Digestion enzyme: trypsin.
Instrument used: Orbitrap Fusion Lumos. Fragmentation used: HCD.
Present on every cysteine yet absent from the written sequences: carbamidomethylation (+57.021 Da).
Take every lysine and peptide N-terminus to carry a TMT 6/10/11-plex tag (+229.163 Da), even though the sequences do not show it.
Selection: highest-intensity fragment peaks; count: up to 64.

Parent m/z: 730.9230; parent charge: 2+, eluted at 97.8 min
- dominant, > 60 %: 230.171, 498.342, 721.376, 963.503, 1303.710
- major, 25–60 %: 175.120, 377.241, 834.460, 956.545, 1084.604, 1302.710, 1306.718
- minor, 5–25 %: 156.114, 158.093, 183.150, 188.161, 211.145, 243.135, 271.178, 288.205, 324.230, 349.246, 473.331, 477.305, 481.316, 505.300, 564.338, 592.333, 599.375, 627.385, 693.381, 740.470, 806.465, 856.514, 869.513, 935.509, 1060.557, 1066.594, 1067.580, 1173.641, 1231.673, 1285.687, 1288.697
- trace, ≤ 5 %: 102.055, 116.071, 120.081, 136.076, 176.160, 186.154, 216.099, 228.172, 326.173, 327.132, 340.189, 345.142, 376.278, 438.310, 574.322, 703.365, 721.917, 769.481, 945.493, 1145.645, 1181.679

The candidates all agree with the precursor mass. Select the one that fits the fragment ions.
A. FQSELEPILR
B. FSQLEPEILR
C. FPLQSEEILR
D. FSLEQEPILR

A
Per candidate, the matched b and y ions number 16 for A, 10 for B, 6 for C and 10 for D.

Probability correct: 99%
Peak assignments: b6 (963.50) | y4 (498.34) | b4 (721.38) | whole tag (230.17) | y1 (175.12) | b5 (834.46) | b1 (377.24) | y9 (1084.60) | y8 (956.55) | y4-NH3 (481.32) | internal-PI-CO (183.15) | b2 (505.30) | y2-NH3 (271.18) | y6 (740.47) | a6 (935.51) | a1 (349.25) | a4 (693.38) | internal-PI (211.15) | b3 (592.33) | b7 (1060.56) | b8 (1173.64) | y1-NH3 (158.09) | a5 (806.47) | y2 (288.21) | y9-NH3 (1067.58) | y9-H2O (1066.59) | a2 (477.31) | y7 (869.51) | internal-PIL (324.23) | y5 (627.39) | a3 (564.34) | internal-EL (243.14) | a8 (1145.65) | b4-H2O (703.37) | Imm-E (102.06) | prec-H2O++ (721.92) | b6-H2O (945.49) | Imm-F (120.08) | internal-QSE (345.14) | b3-H2O (574.32) | internal-QSE-H2O (327.13) | internal-QS (216.10) | internal-LEP (340.19)